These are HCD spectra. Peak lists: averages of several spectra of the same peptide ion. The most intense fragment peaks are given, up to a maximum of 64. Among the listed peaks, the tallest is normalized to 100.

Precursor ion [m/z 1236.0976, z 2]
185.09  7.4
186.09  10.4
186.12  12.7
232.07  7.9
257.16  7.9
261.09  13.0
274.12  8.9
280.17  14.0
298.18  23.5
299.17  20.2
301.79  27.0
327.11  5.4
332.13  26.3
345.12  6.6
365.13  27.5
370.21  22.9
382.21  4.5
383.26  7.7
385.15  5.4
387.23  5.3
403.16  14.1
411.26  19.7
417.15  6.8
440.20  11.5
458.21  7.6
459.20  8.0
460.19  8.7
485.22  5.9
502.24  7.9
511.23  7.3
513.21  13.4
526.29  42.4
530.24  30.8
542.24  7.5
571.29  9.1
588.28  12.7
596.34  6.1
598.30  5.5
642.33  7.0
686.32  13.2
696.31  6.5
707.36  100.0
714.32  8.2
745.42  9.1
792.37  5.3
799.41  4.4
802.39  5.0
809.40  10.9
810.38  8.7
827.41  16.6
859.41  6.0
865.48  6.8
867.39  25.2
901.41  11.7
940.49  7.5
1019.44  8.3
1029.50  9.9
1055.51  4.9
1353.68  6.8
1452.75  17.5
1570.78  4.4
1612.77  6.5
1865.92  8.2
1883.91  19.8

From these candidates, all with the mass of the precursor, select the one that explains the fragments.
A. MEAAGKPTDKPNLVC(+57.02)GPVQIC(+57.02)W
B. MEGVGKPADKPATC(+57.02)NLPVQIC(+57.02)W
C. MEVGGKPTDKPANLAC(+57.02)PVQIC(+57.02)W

Choice A (MEAAGKPTDKPNLVC(+57.02)GPVQIC(+57.02)W).

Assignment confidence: confident
Matched peaks: [(365.13, "y2"), (802.39, "y6"), (859.41, "y7"), (1019.44, "y8"), (1570.78, "y13"), (1883.91, "y16"), (261.09, "b2"), (332.13, "b3"), (403.16, "b4"), (460.19, "b5"), (588.28, "b6"), (901.41, "b9"), (1029.50, "b10"), (1353.68, "b13"), (1452.75, "b14"), (1612.77, "b15"), (1865.92, "b18"), (385.15, "b4-H2O"), (257.16, "int AGK"), (382.21, "int GPVQ"), (598.30, "int PVQIC(+57.02)")]